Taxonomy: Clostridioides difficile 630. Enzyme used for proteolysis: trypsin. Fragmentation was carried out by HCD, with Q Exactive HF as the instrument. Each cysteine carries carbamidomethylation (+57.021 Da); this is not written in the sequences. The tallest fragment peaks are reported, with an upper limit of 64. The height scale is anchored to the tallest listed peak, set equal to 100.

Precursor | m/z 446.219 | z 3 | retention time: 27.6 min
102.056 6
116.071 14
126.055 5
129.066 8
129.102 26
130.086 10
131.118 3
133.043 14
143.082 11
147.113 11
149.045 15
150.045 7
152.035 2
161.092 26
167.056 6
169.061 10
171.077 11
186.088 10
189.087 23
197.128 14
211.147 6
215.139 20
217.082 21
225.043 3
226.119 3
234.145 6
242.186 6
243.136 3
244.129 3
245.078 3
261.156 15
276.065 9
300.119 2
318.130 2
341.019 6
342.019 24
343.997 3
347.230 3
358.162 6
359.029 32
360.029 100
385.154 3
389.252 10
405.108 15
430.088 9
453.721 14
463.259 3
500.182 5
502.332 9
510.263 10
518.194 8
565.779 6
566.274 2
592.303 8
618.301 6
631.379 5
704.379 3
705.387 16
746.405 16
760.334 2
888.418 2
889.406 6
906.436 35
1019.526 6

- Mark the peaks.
  102.06: imm E, 129.10: y1-H2O, 130.09: y1-NH3, 133.04: imm C(cam), 147.11: y1, 161.09: a2, 171.08: b2-H2O, 189.09: b2, 244.13: y2-NH3, 261.16: y2, 300.12: b3-H2O, 318.13: b3, 358.16: internal DEL, 389.25: y3, 405.11: internal CDE, 453.72: y7++, 502.33: y4, 510.26: y8++, 518.19: internal EICD, 565.78: y9-H2O++, 566.27: y9-NH3++, 618.30: y10++, 631.38: y5, 746.41: y6, 888.42: y7-H2O, 889.41: y7-NH3, 906.44: y7, 1019.53: y8

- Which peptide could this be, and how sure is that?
  1. TSEICDELKNK | 0.99

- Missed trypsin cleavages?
  1, after K9.

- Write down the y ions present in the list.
  y1, y2, y3, y4, y5, y6, y7, y8 and y10.

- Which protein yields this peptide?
  Glycerol kinase (glpK2, Q18BQ0), residues 108 to 118.

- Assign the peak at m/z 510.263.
  m/z 510.263, ion y8++, the last 8 residues (ICDELKNK), charge 2+.